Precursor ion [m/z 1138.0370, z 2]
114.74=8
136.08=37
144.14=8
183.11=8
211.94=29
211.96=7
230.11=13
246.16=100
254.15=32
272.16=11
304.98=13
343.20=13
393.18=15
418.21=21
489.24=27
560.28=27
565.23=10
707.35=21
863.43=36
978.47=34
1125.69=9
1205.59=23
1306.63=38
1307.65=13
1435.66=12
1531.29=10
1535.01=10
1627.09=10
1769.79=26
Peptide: ISAAYGDYQTNIDGVFAAGDAR (high, 99%)
Modifications: none; Molecular formula: C99H147N27O35; Theoretical neutral mass: 2274.0553 Da; Cleavages seen: 12 of 21; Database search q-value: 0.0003; Source protein: Glutamate synthase [NADPH] small chain (gltB, O34399); Position in protein: 441-462; Species: Bacillus subtilis; Residues the ladder does not order: I1-A3, G6-Q9, N11-I12, G14-V15, G19-D20, A21-R22
Labelled peaks:
* 246.16 = y2
* 418.21 = y4
* 489.24 = y5
* 560.28 = y6
* 707.35 = y7
* 863.43 = y9
* 978.47 = y10
* 1205.59 = y12
* 1306.63 = y13
* 1769.79 = y17
* 272.16 = b3
* 343.20 = b4
* 183.11 = b2-H2O
* 254.15 = b3-H2O
* 230.11 = QT internal
* 393.18 = YQT internal
* 136.08 = imm(Y)

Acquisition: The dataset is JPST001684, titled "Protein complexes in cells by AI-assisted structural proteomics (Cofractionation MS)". The analysed material came from Bacillus subtilis subsp. subtilis str. 168. Sample conditions: strain: 168. Enzyme: trypsin. The measurements were made on Q Exactive.